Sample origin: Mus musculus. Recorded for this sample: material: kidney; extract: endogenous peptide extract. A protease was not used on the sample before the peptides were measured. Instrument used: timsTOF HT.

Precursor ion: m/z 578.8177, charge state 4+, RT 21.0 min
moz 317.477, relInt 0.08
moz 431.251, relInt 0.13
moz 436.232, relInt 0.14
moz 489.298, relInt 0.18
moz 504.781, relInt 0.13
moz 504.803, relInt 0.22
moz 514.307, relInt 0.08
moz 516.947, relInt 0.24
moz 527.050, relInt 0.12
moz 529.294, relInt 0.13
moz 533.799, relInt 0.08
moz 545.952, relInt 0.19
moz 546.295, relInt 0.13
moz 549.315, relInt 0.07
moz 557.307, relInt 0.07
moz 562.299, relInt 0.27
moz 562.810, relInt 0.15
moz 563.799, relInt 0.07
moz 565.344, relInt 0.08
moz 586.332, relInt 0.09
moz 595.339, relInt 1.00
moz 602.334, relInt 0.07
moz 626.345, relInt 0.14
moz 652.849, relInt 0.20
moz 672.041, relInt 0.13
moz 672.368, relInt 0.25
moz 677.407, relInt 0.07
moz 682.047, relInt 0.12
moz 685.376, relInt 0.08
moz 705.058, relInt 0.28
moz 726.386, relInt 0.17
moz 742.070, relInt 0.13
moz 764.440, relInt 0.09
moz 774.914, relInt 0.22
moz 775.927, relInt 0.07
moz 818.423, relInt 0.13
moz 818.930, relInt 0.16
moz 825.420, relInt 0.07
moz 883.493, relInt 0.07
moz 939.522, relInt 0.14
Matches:
- AQVHLKSPFDPDNKRVKGIY | 99%
Elemental formula: C105H166N30O29
Monoisotopic mass: 2311.2437 Da
Share of listed intensity explained: 65%
Backbone bonds with an ion: 10 of 19
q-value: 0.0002
From protein: Sarcosine dehydrogenase, mitochondrial (Sardh, Q99LB7)
Organism: Mus musculus
Residues whose order the peaks leave open: A1-Q2, P11-D12, N13-Y20
Peak assignments: 595.339 y10^2, 705.058 y18^3, 562.299 b10^2, 516.947 y13^3, 774.914 y13^2, 652.849 y11^2, 545.952 y14^3, 489.298 y8^2, 726.386 y12^2, 818.930 y14^2 13C, 436.232 b4, 626.345 y16^3, 672.041 y17^3, 431.251 b8^2, 504.781 b9^2, 818.423 y14^2, 586.332 y10-H2O^2, 764.440 b7, 677.407 b6, 549.315 b5